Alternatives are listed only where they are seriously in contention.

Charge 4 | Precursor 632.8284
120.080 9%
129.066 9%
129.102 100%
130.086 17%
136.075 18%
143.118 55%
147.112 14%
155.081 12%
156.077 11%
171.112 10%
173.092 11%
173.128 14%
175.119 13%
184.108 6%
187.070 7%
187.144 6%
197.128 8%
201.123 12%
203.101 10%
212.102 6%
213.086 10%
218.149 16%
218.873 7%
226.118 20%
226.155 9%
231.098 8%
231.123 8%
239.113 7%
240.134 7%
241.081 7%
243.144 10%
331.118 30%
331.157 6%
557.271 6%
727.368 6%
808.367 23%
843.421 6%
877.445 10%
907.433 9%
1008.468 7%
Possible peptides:
- GINKGEQATEKVKHTVGSSTEEAK - strong, 90%
Modifications: none
Monoisotopic mass: 2527.2878 Da
Share of listed intensity explained: 47%
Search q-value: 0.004
Residues the ladder does not order: G1-I2, N3-Q7, A8-T15, G17-E22
Labelled peaks: 147.112 [y1], 218.149 [y2], 808.367 [y8], 907.433 [y9], 171.112 [b2], 727.368 [b7], 129.102 [y1-H2O], 130.086 [y1-NH3], 201.123 [y2-NH3], 143.118 [a2]

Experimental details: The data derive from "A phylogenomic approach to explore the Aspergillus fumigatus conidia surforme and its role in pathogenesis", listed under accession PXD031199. Sample conditions: material: conidial surface peptides (trypsin shaving); medium: potato dextrose agar. The peptides result from digestion with trypsin. The mass spectrometer was Q Exactive HF.